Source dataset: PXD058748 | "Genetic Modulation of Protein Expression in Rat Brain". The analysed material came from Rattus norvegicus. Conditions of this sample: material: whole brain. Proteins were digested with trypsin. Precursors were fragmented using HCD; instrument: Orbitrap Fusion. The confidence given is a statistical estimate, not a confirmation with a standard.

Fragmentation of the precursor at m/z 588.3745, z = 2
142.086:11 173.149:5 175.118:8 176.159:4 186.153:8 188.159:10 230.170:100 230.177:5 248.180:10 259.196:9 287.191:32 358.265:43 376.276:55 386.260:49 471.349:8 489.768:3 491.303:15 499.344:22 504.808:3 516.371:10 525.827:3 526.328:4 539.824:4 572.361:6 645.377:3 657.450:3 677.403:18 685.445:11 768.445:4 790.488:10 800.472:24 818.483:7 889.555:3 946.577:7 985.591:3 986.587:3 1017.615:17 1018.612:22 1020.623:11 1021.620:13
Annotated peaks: 230.17 (tag ion), 259.20 (a1+), 287.19 (b1+), 358.27 (a2+), 376.28 (y1+), 386.26 (b2+), 471.35 (a3+), 491.30 (y2+), 499.34 (b3+), 572.36 (y3-H2O+), 657.45 (a5+), 677.40 (y4+), 685.45 (b5+), 790.49 (y5+), 800.47 (b6+), 889.56 (y6+)
Proposed peptides:
- [TMT6plex]-GVLSVDK[TMT6plex] [50%]
- [TMT6plex]-GVSLVDK[TMT6plex] [20%]
Two adjacent residues could be the other way round.